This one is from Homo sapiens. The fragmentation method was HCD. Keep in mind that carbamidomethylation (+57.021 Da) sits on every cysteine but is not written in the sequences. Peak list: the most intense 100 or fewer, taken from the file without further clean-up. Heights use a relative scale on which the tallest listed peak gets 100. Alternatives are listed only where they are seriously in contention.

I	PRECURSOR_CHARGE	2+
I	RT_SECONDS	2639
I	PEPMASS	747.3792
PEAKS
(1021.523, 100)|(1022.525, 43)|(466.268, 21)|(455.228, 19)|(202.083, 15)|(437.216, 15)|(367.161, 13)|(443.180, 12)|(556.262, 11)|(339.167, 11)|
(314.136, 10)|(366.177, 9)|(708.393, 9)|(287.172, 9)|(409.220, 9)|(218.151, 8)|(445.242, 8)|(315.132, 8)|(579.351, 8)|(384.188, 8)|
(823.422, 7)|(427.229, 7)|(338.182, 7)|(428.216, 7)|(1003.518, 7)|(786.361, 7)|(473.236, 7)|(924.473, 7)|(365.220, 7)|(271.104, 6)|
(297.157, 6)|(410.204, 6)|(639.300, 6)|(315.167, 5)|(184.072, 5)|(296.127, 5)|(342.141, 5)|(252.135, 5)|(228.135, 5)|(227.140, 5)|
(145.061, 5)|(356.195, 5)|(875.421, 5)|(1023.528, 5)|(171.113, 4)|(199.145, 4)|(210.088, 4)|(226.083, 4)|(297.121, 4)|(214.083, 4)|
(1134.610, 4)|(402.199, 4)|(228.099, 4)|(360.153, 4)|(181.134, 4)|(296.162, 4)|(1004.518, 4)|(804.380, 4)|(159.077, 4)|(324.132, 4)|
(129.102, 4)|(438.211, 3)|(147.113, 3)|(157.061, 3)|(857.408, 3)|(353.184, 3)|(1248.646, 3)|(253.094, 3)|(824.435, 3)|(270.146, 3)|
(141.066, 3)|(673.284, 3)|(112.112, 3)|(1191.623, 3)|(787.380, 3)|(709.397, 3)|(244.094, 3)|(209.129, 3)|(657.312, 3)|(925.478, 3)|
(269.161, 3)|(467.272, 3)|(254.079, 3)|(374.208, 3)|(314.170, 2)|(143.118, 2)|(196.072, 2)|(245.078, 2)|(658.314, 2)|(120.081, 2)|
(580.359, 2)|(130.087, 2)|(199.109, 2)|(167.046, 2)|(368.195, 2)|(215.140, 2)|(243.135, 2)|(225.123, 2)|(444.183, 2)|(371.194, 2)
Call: ASSGGLPTDEITFAK (prob. 99%)
PTMs: none; Elemental formula: C65H104N16O24; Monoisotopic mass: 1492.7409 Da; Precursor mass error: +1.9 ppm; Matched intensity: 63%; Cleavages seen: 13 of 14; Source protein: Steryl-sulfatase (STS, P08842); Protein positions: 106-120; Neutral mass: 1492.744 Da; Stretches of unproven order: A1-S2
Fragment ions:
ion	m/z
imm F	120.081
y1-H2O	129.102
y1-NH3	130.087
b2-H2O	141.066
int. GL-CO	143.118
int. SG	145.061
y1	147.113
b2	159.077
int. GL	171.113
int. SGG-H2O	184.072
int. PT	199.109
int. SGG	202.083
int. IT	215.140
y2	218.151
int. EI-H2O	225.123
b3-H2O	228.099
int. GGL	228.135
int. EI	243.135
int. DE	245.078
int. PTD-H2O	296.127
int. PTD	314.136
int. SGGL	315.167
b5-H2O	342.141
b5	360.153
y3	365.220
int. PTDE	443.180
int. PTDE isotope	444.183
a6	445.242
b6-H2O	455.228
y4	466.268
y4 isotope	467.272
b6	473.236
int. PTDEI	556.262
y5	579.351
y5 isotope	580.359
int. PTDEIT	657.312
int. PTDEIT isotope	658.314
y6	708.393
y6 isotope	709.397
b9	786.361
y7	823.422
y8	924.473
y8 isotope	925.478
y9-H2O	1003.518
y9-H2O isotope	1004.518
y9	1021.523
y9 isotope	1022.525
y9 2nd isotope	1023.528
y10	1134.610
y11	1191.623
y12	1248.646